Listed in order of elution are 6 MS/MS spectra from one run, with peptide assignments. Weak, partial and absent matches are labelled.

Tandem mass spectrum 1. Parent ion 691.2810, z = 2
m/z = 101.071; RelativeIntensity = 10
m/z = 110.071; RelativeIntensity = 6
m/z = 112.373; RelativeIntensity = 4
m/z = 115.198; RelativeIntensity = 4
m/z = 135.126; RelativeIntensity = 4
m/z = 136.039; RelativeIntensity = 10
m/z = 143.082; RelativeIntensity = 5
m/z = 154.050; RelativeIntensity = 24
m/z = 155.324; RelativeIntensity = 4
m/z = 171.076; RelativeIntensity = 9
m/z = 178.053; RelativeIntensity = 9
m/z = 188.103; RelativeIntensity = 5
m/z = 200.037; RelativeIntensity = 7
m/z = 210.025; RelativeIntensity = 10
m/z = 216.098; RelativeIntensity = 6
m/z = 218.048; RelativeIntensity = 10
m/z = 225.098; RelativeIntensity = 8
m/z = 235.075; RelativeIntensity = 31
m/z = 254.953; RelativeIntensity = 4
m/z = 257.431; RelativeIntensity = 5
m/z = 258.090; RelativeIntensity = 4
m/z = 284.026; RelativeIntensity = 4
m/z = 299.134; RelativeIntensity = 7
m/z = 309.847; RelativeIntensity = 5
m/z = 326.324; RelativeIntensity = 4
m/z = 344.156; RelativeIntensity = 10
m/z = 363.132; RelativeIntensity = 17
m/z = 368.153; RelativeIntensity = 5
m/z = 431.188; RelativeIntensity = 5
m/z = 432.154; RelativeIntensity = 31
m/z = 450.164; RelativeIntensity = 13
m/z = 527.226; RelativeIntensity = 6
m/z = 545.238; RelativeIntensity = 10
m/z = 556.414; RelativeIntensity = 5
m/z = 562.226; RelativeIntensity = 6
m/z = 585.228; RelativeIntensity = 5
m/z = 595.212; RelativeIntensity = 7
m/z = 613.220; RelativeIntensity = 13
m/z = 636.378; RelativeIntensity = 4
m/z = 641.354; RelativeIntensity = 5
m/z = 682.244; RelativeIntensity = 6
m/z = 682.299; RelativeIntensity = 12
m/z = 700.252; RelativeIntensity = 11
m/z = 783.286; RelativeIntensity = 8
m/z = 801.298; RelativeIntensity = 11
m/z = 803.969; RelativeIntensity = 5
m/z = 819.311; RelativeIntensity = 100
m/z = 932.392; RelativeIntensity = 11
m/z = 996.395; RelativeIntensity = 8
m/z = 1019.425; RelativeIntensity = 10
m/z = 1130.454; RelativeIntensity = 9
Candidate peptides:
  SM[+15.9949]QSIPC[+57.0215]MSHST - 0.99
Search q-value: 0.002
Neutral mass: 1380.547 Da
Identified fragments:
101.071 → immonium Q
110.071 → immonium H
171.076 → b2-CH4SO
188.103 → int. QS-CO
216.098 → int. QS
225.098 → int. SH
235.075 → b2
258.090 → int. PC[+57.0215]
299.134 → b3-CH4SO
344.156 → y3
363.132 → b3
431.188 → y4
432.154 → b4-H2O
450.164 → b4
545.238 → b5-H2O
562.226 → y5
613.220 → int. PC[+57.0215]MSH
700.252 → int. PC[+57.0215]MSHS
801.298 → y7-H2O
819.311 → y7
932.392 → y8
1019.425 → y9
1130.454 → y10-NH3

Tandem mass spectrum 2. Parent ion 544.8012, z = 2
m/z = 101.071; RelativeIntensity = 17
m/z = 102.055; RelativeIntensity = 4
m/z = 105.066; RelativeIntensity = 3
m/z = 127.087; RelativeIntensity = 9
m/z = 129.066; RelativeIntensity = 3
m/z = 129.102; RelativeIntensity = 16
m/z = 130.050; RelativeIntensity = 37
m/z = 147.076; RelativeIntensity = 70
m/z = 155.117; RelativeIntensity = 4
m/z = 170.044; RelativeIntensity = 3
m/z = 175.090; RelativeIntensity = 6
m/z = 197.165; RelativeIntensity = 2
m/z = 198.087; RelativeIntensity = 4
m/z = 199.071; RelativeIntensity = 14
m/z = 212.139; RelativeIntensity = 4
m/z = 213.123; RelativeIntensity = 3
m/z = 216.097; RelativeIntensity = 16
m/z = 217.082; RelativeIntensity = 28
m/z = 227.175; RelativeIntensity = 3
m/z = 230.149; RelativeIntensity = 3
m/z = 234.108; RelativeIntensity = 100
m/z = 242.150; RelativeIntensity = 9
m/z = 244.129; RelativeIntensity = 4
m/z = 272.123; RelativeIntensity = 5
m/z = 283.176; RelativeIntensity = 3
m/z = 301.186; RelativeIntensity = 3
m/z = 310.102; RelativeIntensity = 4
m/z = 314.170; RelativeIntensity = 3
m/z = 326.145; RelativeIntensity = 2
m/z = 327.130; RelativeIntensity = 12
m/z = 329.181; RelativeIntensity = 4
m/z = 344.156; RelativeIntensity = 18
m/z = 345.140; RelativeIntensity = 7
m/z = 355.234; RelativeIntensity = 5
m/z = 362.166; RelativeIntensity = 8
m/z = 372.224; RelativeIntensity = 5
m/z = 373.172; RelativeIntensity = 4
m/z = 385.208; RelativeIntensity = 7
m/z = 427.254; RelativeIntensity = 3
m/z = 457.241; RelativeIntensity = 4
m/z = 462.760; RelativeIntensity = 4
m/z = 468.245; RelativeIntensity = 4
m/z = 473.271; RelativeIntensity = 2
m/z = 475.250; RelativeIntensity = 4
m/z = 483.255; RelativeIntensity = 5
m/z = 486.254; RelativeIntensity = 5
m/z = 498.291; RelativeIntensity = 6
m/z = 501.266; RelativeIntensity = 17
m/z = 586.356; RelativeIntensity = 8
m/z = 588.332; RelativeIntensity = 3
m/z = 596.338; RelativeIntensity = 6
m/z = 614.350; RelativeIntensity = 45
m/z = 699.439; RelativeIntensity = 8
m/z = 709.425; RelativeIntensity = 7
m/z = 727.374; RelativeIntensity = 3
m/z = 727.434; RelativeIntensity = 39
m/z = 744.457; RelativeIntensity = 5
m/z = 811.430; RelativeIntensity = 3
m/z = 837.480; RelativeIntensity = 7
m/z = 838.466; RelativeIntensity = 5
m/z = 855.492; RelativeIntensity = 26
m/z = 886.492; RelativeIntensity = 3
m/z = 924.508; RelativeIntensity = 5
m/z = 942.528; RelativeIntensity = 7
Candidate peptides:
  KTAAELLQSQ - 0.99
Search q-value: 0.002
Neutral mass: 1087.588 Da
Identified fragments:
101.071 → immonium Q
102.055 → immonium E
129.066 → y1-H2O
130.050 → y1-NH3
147.076 → y1
212.139 → b2-H2O
213.123 → b2-NH3
216.097 → y2-H2O
217.082 → y2-NH3
227.175 → int. LL
230.149 → b2
234.108 → y2
242.150 → int. LQ
244.129 → int. TAA
272.123 → int. AAE
283.176 → b3-H2O
301.186 → b3
314.170 → int. AEL
329.181 → int. LQS
344.156 → y3-H2O
345.140 → y3-NH3
355.234 → int. LLQ
362.166 → y3
372.224 → b4
373.172 → int. TAAE
385.208 → int. AAEL
427.254 → int. AELL
457.241 → y4-H2O
462.760 → b9-H2O^2
473.271 → a5
475.250 → y4
483.255 → b5-H2O
501.266 → b5
586.356 → a6
588.332 → y5
596.338 → b6-H2O
614.350 → b6
699.439 → a7
709.425 → b7-H2O
727.434 → b7
837.480 → b8-H2O
838.466 → b8-NH3
855.492 → b8
924.508 → b9-H2O
942.528 → b9

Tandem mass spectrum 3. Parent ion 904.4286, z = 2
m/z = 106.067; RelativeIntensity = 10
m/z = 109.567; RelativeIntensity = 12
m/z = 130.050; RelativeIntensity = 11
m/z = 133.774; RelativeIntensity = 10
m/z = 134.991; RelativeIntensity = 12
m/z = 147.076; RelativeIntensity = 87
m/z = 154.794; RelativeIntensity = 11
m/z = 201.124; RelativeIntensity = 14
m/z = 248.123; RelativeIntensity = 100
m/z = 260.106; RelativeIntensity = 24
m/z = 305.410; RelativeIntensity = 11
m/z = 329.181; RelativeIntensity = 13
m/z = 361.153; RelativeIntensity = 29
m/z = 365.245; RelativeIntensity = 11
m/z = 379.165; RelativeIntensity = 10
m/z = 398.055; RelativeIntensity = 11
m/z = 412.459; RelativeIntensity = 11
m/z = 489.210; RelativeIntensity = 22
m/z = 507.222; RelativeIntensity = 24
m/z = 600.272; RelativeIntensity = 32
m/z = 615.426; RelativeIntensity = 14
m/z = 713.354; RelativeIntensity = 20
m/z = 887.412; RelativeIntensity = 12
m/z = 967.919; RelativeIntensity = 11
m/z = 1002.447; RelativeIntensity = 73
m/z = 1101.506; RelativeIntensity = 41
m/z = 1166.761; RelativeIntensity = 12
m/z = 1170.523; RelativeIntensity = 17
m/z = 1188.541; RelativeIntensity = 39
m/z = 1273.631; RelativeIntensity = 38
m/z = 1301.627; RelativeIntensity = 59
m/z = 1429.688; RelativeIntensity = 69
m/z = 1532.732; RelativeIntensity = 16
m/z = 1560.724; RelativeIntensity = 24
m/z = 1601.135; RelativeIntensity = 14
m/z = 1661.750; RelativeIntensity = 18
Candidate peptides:
  GRSPSDISSDVSIQMTQ - 0.99
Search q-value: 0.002
Neutral mass: 1806.843 Da
Identified fragments:
130.050 → y1-NH3
147.076 → y1
201.124 → int. IS
248.123 → y2
260.106 → int. QM
329.181 → int. SIQ
361.153 → y3-H2O
379.165 → y3
489.210 → y4-H2O
507.222 → y4
600.272 → b6
713.354 → b7
887.412 → b9
1002.447 → b10
1101.506 → b11
1170.523 → b12-H2O
1188.541 → b12
1273.631 → a13
1301.627 → b13
1429.688 → b14
1532.732 → a15
1560.724 → b15

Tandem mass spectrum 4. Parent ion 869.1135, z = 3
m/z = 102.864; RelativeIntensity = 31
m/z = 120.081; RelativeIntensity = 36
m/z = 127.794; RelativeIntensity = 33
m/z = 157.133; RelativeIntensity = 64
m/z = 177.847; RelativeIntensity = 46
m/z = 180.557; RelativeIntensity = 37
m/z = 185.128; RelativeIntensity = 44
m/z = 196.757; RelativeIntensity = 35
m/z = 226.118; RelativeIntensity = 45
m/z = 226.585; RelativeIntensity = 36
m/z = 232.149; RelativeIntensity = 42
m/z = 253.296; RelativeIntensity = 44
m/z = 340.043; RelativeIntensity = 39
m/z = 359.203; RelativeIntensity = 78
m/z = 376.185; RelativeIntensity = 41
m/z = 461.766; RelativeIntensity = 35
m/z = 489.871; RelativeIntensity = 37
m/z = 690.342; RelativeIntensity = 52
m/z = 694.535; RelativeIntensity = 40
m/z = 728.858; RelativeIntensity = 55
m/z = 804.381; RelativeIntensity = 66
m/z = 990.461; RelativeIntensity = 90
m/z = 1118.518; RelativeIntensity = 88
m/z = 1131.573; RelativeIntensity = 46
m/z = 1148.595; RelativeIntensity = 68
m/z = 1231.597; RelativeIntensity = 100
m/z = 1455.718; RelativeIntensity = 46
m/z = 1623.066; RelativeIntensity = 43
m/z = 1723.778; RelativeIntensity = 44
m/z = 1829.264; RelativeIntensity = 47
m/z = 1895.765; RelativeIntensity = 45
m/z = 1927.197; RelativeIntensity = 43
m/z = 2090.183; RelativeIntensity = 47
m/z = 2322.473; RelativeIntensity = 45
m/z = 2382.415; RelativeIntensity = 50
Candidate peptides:
  AILKNHLDQN[+0.9840]PQLQWNTTEPSR picked at isotope +1 - 0.40
  AILKN[+0.9840]HLDQNPQLQWNTTEPSR picked at isotope +1 - 0.35
  AILKNHLDQ[+0.9840]NPQLQWNTTEPSR picked at isotope +1 - 0.10
Neutral mass: 2604.319 Da (M+1 peak)
Identified fragments, assuming the first:
157.133 → a2
185.128 → b2
226.118 → int. PQ
359.203 → y3
690.342 → y6
728.858 → y12^2
804.381 → y7
990.461 → y8
1118.518 → y9
1131.573 → b10-NH3
1148.595 → b10
1231.597 → y10

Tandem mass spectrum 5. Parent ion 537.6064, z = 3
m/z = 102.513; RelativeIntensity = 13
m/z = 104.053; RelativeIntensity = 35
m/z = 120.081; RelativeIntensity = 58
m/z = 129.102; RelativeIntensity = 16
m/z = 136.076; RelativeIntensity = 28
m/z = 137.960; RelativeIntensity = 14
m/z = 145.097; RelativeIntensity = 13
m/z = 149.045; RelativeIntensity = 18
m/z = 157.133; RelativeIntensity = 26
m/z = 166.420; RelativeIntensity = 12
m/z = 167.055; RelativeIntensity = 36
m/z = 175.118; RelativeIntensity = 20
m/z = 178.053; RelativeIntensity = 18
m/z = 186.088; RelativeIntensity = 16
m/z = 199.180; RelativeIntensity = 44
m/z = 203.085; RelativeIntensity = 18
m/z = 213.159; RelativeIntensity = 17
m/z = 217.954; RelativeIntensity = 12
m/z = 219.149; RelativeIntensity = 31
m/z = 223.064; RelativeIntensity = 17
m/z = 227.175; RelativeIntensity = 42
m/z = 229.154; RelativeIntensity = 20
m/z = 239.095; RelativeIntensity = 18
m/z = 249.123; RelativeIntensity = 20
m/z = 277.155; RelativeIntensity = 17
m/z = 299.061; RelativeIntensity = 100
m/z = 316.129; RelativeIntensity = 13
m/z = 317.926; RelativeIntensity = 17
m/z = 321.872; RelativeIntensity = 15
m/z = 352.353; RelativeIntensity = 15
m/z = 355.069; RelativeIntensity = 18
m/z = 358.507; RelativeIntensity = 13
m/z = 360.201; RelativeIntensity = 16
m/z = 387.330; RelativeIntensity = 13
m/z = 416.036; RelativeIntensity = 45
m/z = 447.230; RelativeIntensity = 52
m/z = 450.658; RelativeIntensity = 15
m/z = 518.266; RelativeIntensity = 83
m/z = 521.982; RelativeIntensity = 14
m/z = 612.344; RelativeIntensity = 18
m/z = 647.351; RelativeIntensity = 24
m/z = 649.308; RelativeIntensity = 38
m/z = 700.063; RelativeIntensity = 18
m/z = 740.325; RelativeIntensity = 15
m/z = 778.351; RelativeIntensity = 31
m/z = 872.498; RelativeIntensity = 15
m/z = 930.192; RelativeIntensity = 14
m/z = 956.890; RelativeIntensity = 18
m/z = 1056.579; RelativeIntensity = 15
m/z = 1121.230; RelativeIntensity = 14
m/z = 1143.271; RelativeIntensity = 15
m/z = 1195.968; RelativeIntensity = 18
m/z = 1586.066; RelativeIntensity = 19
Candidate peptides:
  ILFVSQGSEMASQGR picked at isotope +1 - 0.99
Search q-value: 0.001
Neutral mass: 1609.797 Da (M+1 peak)
Identified fragments:
104.053 → immonium M
120.081 → immonium F
175.118 → y1
199.180 → a2
227.175 → b2
360.201 → y3
447.230 → y4
518.266 → y5
649.308 → y6
778.351 → y7

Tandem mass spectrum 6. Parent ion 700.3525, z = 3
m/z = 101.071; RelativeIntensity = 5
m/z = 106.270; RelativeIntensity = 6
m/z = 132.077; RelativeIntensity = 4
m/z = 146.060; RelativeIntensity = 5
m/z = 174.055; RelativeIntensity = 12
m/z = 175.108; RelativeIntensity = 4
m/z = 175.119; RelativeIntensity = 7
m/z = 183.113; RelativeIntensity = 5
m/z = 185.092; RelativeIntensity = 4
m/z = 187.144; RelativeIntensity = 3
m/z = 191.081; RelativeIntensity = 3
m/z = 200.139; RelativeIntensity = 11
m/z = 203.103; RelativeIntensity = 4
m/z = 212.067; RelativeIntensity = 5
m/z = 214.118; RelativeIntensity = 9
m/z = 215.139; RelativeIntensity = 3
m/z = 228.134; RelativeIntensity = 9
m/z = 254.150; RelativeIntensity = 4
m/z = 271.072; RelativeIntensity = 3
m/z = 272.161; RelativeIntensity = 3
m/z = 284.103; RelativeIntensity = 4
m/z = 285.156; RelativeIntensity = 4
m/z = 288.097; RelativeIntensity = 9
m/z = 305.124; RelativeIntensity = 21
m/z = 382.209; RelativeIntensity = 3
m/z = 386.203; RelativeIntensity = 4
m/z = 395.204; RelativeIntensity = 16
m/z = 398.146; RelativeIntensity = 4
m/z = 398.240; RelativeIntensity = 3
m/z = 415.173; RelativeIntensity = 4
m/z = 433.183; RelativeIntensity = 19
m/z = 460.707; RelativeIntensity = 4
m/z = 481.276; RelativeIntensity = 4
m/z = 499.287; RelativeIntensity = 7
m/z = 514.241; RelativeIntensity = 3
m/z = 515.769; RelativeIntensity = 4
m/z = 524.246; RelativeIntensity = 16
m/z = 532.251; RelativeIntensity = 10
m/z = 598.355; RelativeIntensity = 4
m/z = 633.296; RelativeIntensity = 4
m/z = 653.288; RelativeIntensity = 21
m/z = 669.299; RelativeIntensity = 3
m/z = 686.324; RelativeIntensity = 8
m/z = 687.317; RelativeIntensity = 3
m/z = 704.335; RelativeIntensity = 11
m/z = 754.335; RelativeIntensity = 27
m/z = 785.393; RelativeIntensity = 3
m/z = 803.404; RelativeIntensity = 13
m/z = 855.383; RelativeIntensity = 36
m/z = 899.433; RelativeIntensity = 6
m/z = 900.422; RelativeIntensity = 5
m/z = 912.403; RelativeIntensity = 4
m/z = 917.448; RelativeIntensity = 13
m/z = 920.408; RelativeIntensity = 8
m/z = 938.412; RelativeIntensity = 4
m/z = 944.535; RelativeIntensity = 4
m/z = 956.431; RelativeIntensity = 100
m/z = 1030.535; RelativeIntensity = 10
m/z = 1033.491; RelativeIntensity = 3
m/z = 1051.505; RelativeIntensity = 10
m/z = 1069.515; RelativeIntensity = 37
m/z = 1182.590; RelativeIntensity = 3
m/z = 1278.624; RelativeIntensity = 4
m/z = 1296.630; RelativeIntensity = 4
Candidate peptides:
  NW[+3.9949]QVTAVNILTTTEEGYR - 0.90
Neutral mass: 2098.036 Da
Identified fragments:
101.071 → immonium Q
175.108 → int. TT-CO
175.119 → y1
185.092 → int. TT-H2O
187.144 → int. LT-CO
200.139 → int. QV-CO
203.103 → int. TT
214.118 → int. VN
215.139 → int. LT
228.134 → int. QV
254.150 → int. VTA-H2O
272.161 → int. VTA
285.156 → int. AVN
288.097 → b2-NH3
305.124 → b2
386.203 → int. TAVN
395.204 → y3
398.240 → int. AVNI
415.173 → b3-H2O
433.183 → b3
514.241 → b4-H2O
524.246 → y4
532.251 → b4
633.296 → b5
653.288 → y5
686.324 → b6-H2O
704.335 → b6
754.335 → y6
785.393 → b7-H2O
803.404 → b7
855.383 → y7
899.433 → b8-H2O
900.422 → b8-NH3
917.448 → b8
938.412 → y8-H2O
956.431 → y8
1030.535 → b9
1051.505 → y9-H2O
1069.515 → y9
1182.590 → y10
1278.624 → y11-H2O
1296.630 → y11

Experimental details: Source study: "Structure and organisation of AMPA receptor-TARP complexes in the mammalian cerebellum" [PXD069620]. The analysed material came from Sus scrofa domesticus. Experimental condition: material: cerebellar synaptosome AMPA receptor complexes; treatment: GluA4 nanobody (Nb74) pull-down. The sample was digested using trypsin. Mass spectrometer Q Exactive Plus, fragmentation HCD.